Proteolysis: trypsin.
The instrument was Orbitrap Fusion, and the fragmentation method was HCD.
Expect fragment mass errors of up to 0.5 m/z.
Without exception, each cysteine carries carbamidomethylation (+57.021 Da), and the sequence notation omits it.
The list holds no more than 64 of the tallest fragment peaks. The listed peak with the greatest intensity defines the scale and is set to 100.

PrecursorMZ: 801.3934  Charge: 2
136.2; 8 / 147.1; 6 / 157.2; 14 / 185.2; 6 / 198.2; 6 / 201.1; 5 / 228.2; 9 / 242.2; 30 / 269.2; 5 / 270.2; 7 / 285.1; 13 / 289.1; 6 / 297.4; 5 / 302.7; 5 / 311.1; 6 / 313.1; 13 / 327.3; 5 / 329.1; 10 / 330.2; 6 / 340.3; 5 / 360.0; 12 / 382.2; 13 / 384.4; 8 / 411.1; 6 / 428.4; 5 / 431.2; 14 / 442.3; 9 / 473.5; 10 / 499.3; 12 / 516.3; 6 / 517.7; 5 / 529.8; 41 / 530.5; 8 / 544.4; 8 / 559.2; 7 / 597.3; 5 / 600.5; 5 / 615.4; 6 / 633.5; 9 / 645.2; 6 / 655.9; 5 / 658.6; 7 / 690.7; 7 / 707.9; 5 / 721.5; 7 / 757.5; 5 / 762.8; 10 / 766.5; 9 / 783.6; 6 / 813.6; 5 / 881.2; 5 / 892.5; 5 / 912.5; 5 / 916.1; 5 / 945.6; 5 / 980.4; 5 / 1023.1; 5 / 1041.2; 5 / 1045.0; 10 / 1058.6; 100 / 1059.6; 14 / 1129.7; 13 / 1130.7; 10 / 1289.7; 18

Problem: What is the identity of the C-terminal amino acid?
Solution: Lysine, i.e. K.

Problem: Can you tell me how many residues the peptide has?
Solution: Length: 16 residues.

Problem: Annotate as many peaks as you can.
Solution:
m/z 147.1: y_1+
m/z 633.5: y_6+
m/z 762.8: y_7+
m/z 1058.6: y_10+
m/z 529.8: y_10++
m/z 1129.7: y_11+
m/z 1289.7: y_12+
m/z 185.2: b_2+
m/z 242.2: b_3+
m/z 313.1: b_4+
m/z 544.4: b_6+
m/z 228.2: y_2-H2O+
m/z 615.4: y_6-H2O+
m/z 157.2: a_2+
m/z 516.3: a_6+
m/z 473.5: y_5+ or b_5+
m/z 1059.6: y_10+ iso1
m/z 1130.7: y_11+ iso1

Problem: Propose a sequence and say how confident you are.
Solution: ALGACAPQAECGAVVK, confident, 99%

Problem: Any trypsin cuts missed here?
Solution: There are none.

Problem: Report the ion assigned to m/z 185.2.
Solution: That peak, m/z 185.2, is b_2+: the first 2 residues (AL), charge 1+.

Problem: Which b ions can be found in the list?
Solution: b2, b3, b4 and b6.

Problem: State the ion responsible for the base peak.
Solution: It is y_10+ at m/z 1058.6: the last 10 residues (PQAECGAVVK), charge 1+.